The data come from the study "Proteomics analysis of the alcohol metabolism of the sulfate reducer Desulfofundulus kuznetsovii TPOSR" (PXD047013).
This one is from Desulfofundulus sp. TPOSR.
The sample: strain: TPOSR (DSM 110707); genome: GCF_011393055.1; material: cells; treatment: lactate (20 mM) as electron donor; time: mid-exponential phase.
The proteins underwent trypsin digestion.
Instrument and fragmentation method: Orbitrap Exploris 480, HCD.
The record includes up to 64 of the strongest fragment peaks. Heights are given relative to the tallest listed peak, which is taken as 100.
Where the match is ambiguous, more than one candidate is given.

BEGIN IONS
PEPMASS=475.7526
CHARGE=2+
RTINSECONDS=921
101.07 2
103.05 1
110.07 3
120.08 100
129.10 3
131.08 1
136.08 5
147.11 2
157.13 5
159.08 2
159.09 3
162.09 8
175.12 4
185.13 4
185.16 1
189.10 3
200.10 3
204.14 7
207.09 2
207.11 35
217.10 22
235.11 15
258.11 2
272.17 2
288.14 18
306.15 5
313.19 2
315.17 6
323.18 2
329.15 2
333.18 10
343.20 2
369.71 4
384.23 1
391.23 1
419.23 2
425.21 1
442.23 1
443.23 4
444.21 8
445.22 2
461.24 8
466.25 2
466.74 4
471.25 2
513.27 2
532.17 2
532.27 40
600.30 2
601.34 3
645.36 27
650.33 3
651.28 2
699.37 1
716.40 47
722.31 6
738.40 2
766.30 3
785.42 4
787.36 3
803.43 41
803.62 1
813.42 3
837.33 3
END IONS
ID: FSALAQEGK, 99%
Modifications: none; Molecular formula: C42H67N11O14; Precursor error: +3.9 ppm; Cleavages seen: 8 of 8; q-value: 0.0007; From protein: Tryptophan synthase alpha chain (trpA, A0A1M6HGU6); Position in protein: 10-18; Residues the ladder does not order: none
Peak labels: 147.11 y1, 204.14 y2, 333.18 y3, 461.24 y4, 532.27 y5, 645.36 y6, 323.18 y6^2+, 716.40 y7, 803.43 y8, 235.11 b2, 306.15 b3, 419.23 b4, 129.10 y1-H2O, 315.17 y3-H2O, 443.23 y4-H2O, 444.21 y4-NH3, 699.37 y7-NH3, 785.42 y8-H2O, 217.10 b2-H2O, 288.14 b3-H2O, 787.36 b8-NH3, 207.11 a2, 391.23 a4, 466.74 precursor-H2O^2+, 131.08 internal SA-CO, 157.13 internal AL-CO, 159.08 internal SA, 185.13 internal AL, 200.10 internal AQ, 258.11 internal QE, 329.15 internal AQE, 343.20 internal SALA, 384.23 internal ALAQ, 442.23 internal LAQE, 101.07 imm(Q), 120.08 imm(F)